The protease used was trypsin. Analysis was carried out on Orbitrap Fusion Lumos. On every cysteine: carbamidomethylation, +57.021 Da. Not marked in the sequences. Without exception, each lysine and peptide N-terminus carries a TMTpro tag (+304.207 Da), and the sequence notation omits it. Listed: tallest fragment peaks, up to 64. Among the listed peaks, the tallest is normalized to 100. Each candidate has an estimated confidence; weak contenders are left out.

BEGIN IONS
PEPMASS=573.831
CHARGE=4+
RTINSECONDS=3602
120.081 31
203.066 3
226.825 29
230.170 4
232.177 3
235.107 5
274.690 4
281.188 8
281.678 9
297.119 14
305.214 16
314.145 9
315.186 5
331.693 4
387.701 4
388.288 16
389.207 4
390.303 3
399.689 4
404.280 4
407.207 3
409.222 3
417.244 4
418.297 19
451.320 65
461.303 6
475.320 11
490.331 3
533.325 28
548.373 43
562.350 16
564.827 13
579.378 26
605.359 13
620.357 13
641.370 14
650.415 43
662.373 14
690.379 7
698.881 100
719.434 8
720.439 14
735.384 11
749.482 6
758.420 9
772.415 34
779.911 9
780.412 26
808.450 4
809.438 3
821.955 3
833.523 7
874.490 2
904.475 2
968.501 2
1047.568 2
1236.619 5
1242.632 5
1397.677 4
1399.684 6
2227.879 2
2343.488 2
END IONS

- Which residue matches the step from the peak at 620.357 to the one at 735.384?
  Observed difference: 115.027. Matching residue: asparagine (N) with deamidation. Residue mass: 115.027.

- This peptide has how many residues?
  The peptide has 13 residues.

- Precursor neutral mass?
  Neutral mass: 2291.295 Da; formula: (m/z − 1.00728) × 4.

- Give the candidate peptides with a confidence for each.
  LDSN(deam)GGKDFVAQK, probability 0.99

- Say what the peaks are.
  451.32 (y1); 579.38 (y2); 650.42 (y3); 749.48 (y4); 418.30 (b1); 533.33 (b2); 620.36 (b3); 735.38 (b4); 641.37 (b7++); 698.88 (b8++); 772.42 (b9++); 821.96 (b10++); 562.35 (y2-NH3); 281.68 (y2-NH3++); 390.30 (a1); 203.07 (internal DS); 490.33 (internal GK); 605.36 (internal GKD); 120.08 (Imm-F); 305.21 (whole tag)

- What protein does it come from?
  Putative signal peptide protein containing LysM motif (Bd2473, Q6MKC8), residues 322 to 334.

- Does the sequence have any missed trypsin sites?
  1, located after K7.

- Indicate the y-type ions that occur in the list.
  y1, y2, y3 and y4.

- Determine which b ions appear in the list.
  b1, b2, b3, b4, b7, b8, b9 and b10.